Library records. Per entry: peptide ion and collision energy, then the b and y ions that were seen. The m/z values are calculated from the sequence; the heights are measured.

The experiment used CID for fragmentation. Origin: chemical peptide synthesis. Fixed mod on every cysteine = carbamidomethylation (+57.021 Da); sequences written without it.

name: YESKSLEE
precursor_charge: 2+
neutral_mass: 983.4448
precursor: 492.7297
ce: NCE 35
mz: [148.060,277.103,293.113,380.145,419.203,477.219,605.314,692.346,708.356,821.389,837.399]
intensity: [6,4,47,3,7,3,4,100,8,6,25]
assignment: ["y(1)","y(2)","b(2)","b(3)","b(7)++","y(4)","y(5)","y(6)","b(6)","y(7)","b(7)"]

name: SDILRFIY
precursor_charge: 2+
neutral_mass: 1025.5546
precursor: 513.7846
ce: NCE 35
mz: [182.081,203.066,295.165,316.150,366.706,412.755,423.248,429.234,442.234,585.336,598.335,711.419,732.404,824.503,845.488]
intensity: [38,4,5,9,2,13,48,6,6,10,13,19,12,9,100]
assignment: ["y(1)","b(2)","y(2)","b(3)","b(6)++","y(6)++","b(7)++","b(4)","y(3)","b(5)","y(4)","y(5)","b(6)","y(6)","b(7)"]

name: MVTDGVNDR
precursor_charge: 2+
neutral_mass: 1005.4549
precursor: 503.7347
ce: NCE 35
mz: [175.119,231.116,332.164,338.156,388.680,404.189,438.215,447.191,560.279,603.281,675.306,776.353,832.351,875.422]
intensity: [3,22,6,4,9,12,2,7,15,6,15,100,1,6]
assignment: ["y(1)","b(2)","b(3)","y(6)++","y(7)++","y(3)","y(8)++","b(4)","y(5)","b(6)","y(6)","y(7)","b(8)","y(8)"]